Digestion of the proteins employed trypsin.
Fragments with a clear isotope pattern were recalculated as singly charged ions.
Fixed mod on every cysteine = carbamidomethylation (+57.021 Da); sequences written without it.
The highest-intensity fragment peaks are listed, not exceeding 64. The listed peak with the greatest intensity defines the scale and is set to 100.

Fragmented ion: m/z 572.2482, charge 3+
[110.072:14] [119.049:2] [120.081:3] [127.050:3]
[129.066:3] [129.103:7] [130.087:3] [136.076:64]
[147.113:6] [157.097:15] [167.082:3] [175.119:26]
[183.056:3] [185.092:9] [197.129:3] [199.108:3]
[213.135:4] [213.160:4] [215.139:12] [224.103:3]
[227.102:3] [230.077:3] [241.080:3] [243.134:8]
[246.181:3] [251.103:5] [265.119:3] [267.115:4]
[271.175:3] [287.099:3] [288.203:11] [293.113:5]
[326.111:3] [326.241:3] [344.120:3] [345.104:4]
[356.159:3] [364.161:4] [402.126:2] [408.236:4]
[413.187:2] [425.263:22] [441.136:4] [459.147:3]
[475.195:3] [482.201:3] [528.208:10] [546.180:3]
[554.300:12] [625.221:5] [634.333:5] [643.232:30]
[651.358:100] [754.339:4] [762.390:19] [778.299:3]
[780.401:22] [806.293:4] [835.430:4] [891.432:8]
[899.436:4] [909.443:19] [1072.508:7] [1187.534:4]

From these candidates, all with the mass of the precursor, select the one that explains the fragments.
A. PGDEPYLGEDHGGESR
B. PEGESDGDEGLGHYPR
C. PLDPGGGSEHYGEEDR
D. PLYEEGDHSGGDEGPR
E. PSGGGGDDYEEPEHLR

E - PSGGGGDDYEEPEHLR. Matched ions (b and y): 1 for A, 2 for B, 1 for C, 1 for D and 15 for E.

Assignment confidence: secure, 99%
What each peak is:
- immonium H, 110.072
- immonium Y, 136.076
- a2, 157.097
- b2-H2O, 167.082
- y1, 175.119
- b2, 185.092
- int(EP-CO), 199.108
- y3^2+, 213.135
- b3-H2O, 224.103
- int(EP), 227.102
- int(GGD), 230.077
- int(YE-CO), 265.119
- y2-NH3, 271.175
- int(GGGD), 287.099
- y2, 288.203
- int(YE), 293.113
- int(GGDD), 345.104
- b5, 356.159
- int(PEH), 364.161
- y3-NH3, 408.236
- y3, 425.263
- b7, 528.208
- y4, 554.300
- b8-H2O, 625.221
- y5-NH3, 634.333
- b8, 643.232
- y5, 651.358
- y6-H2O, 762.390
- a9, 778.299
- y6, 780.401
- b9, 806.293
- y7-H2O, 891.432
- y7, 909.443
- y8, 1072.508
- y9, 1187.534